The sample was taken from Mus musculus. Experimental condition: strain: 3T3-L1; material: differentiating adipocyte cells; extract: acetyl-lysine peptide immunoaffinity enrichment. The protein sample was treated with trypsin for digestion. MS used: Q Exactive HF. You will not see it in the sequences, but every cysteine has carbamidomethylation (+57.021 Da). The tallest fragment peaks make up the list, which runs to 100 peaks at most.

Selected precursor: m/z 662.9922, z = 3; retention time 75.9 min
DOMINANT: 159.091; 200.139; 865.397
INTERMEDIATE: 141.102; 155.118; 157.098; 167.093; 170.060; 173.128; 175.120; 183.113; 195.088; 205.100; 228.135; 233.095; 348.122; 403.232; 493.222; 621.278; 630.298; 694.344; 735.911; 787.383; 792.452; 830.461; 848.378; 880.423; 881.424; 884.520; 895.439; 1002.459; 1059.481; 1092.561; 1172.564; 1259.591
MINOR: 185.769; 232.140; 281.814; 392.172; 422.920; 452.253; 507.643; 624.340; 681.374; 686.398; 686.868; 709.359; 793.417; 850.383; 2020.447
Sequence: NIWGGSLSLGHPFGATGCR
Assignment confidence: 99%
Monoisotopic mass: 1985.9530 Da
Precursor error: +0.9 ppm
Intensity explained: 59%
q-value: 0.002
Source protein: Trifunctional enzyme subunit beta, mitochondrial (Hadhb, Q99JY0)
Residues: 419-437
Organism: Mus musculus
Measured neutral mass: 1985.955 Da
Termini: one end was not made by the enzyme
Order not shown by the fragments: N1-I2, G4-L7, P12-F13, G14-A15, G17-C18
Ions assigned: immonium W 159.091 | int. GH-CO 167.093 | y1 175.120 | int. GH 195.088 | a2 200.139 | b2 228.135 | y3 392.172 | y4 493.222 | y6 621.278 | y12^2 630.298 | y16^2 787.383 | y8-NH3 848.378 | y8 865.397 | y17^2 880.423 | y9 1002.459 | y10 1059.481 | y11 1172.564 | y12 1259.591